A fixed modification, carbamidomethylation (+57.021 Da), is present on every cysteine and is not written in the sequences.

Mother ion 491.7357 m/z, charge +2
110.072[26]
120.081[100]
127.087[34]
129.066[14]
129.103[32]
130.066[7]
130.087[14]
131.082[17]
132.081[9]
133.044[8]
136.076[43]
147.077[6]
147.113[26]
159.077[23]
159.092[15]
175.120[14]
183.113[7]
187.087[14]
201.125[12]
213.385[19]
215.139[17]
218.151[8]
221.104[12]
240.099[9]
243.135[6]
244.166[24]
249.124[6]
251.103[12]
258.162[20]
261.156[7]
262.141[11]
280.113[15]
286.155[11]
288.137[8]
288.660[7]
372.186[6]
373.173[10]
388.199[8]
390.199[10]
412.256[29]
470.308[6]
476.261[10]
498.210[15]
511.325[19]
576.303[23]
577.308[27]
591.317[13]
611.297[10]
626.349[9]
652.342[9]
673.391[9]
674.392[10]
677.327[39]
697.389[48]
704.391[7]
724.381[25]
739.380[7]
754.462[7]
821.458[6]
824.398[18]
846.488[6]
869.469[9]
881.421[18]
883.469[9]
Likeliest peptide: TGFTWQDK, 99%
Modified residues: none
Chemical formula: C45H63N11O14
Theoretical neutral mass: 981.4556 Da
Precursor mass error: +1.3 ppm
Cleavages seen: 6 of 7
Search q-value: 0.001
Protein's organism: Danio rerio
Precursor neutral mass: 981.457 Da
Termini: one end was not made by the enzyme
Residues whose order the peaks leave open: T4-W5
Annotation: {"immonium F": 120.081, "y1-H2O": 129.103, "y1-NH3": 130.087, "a2": 131.082, "y1": 147.113, "b2": 159.077, "immonium W": 159.092, "y2": 262.141, "b3-H2O": 288.137, "y3-H2O": 372.186, "y3-NH3": 373.173, "y3": 390.199, "y5": 677.327, "y6": 824.398, "y7": 881.421}

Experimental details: Sample source (organism): Danio rerio. Conditions of this sample: material: gastrointestinal tract. Enzymatic digestion was performed using trypsin. Data were collected with HCD fragmentation on Q Exactive HF.